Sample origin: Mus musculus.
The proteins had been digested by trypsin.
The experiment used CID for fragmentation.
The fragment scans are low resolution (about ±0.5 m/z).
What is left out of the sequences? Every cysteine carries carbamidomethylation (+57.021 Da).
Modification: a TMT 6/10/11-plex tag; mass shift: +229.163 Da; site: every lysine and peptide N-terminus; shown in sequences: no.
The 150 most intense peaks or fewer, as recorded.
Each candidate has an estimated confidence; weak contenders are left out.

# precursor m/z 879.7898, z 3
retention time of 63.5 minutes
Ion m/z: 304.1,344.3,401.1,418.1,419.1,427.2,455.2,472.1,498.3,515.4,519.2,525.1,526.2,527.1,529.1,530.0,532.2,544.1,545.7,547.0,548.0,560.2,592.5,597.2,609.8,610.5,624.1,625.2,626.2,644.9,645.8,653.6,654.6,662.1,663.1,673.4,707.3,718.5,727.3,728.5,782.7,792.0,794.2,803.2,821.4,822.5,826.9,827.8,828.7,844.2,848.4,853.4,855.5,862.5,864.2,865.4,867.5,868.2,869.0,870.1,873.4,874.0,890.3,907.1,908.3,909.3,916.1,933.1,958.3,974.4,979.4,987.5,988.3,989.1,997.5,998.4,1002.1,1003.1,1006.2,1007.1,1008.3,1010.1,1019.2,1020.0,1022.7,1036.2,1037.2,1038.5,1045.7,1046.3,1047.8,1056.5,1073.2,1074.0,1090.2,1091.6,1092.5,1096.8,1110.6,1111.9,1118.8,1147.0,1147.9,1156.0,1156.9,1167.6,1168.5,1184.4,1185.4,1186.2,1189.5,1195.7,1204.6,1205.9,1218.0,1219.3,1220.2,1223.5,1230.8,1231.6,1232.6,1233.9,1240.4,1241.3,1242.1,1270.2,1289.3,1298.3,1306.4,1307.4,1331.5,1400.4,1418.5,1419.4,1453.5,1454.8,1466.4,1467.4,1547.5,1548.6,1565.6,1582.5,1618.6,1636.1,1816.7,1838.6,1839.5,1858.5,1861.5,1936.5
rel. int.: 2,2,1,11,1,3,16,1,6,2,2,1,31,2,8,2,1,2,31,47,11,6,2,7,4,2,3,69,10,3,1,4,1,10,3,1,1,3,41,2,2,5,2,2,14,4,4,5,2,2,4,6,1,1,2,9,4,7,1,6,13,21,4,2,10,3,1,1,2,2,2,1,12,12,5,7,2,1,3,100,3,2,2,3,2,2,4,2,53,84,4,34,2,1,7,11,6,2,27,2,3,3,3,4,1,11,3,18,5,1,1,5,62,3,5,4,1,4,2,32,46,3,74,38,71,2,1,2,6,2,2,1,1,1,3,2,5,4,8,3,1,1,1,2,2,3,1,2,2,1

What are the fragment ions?
mz,ion
418.1,y3
547.0,y4
662.1,y5
545.7,y7 2+
1306.4,y9
653.6,y9 2+
1453.5,y10
727.3,y10 2+
792.0,y11 2+
865.4,y12 2+
1816.7,y13
1007.1,y15 2+
1056.5,y16 2+
1091.6,y17 2+
1156.0,y18 2+
455.2,b2
526.2,b3
625.2,b4
821.4,b6
908.3,b7
1184.4,b9
1547.5,b12
988.3,b14 2+
1046.3,b15 2+
1110.6,b16 2+
1167.6,b17 2+
1231.6,b18 2+
529.1,y4-H2O
890.3,b7-H2O
427.2,a2
498.3,a3
874.0,precursor-H2O 3+
419.1,y3 iso1
527.1,b3 iso1
530.0,y4-H2O iso1
548.0,y4 iso1
626.2,b4 iso1
663.1,y5 iso1
822.5,b6 iso1
909.3,b7 iso1
1185.4,b9 iso1
1307.4,y9 iso1
1548.6,b12 iso1

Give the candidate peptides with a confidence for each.
PQAVPVSFEFSEAKDENER (confidence 99%)

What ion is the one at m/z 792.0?
For m/z 792.0, the assignment is y11 2+: the last 11 residues (EFSEAKDENER), charge 2+.

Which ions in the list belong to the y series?
y3, y4, y5, y7, y9, y10, y11, y12, y13, y15, y16, y17 and y18.

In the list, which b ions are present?
b2, b3, b4, b6, b7, b9, b12, b14, b15, b16, b17 and b18.